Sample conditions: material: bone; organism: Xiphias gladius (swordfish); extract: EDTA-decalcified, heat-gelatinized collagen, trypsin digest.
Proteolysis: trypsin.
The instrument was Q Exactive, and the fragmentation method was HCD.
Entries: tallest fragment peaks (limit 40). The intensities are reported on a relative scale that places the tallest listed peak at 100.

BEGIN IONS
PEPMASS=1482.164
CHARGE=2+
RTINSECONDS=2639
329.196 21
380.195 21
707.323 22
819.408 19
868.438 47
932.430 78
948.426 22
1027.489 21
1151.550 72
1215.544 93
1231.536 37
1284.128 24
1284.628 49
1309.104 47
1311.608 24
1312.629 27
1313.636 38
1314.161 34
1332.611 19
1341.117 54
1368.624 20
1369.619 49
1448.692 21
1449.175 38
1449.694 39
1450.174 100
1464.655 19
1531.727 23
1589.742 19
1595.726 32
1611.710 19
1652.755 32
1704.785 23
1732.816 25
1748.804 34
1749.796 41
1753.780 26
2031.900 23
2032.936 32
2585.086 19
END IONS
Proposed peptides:
  GPP(ox)GPAGSSGPQGFTGPPGEPGEAGASGP(ox)M(ox)GPR: long shot, 25%
Explained peaks:
1450.174  parent-CH4SO 2+
1215.544  y13
932.430  y10
1151.550  y13-CH4SO
868.438  y10-CH4SO
1749.796  b20 isotope
1748.804  b20
1652.755  y18
1595.726  y17
1753.780  y19
1311.608  b15
1531.727  y17-CH4SO
2031.900  b23
329.196  y3
1368.624  b16